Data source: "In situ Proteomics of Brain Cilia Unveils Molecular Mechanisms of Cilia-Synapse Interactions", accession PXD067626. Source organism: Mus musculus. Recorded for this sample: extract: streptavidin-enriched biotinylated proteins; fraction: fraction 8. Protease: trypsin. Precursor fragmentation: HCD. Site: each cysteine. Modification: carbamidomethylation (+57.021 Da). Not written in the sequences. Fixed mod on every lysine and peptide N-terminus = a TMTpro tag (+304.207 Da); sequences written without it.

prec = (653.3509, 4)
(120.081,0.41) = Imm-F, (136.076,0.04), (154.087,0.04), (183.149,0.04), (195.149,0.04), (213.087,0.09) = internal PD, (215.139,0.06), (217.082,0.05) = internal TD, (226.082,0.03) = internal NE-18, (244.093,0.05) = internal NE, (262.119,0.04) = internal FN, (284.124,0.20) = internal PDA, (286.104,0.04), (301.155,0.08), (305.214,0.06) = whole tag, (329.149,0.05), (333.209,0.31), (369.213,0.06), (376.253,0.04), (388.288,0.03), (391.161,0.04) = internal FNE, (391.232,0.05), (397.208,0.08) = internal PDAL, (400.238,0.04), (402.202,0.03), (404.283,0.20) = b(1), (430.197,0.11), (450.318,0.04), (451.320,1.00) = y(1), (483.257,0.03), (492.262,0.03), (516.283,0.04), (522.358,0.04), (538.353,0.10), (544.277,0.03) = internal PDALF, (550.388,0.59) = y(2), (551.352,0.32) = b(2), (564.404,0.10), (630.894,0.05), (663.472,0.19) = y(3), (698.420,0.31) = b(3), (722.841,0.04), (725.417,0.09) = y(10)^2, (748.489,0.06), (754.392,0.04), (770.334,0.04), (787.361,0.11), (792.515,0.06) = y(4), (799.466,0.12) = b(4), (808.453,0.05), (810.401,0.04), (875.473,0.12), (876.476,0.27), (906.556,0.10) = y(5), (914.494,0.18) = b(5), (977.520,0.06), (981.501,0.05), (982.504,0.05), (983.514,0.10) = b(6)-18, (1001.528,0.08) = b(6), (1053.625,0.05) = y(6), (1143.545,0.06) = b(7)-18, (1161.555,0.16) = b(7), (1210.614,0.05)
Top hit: VFFTDSCPDALFNELVK
Chance of being right: 0.99
PTMs: only the fixed ones; Theoretical neutral mass: 2609.3697 Da; Precursor mass error: +1.9 ppm; Intensity explained: 66%; Cleavages seen: 13 of 16; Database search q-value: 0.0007; Protein: Syntaxin-binding protein 1 (Stxbp1, O08599); Residues: 104-120; Taxon: Mus musculus